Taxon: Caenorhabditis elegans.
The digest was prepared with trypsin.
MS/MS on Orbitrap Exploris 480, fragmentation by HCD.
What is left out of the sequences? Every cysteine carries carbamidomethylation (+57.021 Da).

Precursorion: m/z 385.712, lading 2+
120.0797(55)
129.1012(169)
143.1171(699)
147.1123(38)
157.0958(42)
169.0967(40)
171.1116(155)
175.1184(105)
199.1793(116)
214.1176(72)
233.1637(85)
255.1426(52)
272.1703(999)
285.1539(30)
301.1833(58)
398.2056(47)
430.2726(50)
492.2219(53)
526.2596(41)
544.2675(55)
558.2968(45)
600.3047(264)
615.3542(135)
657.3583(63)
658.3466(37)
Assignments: 175.1184 = y1 | 272.1703 = y2 | 600.3047 = y5 | 171.1116 = b2 | 285.1539 = b3 | 255.1426 = y2-NH3 | 143.1171 = a2 | 214.1176 = internal-VN
Best match: AVNVDPR - 0.90
Mods: none; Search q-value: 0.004; Neutral mass: 769.409 Da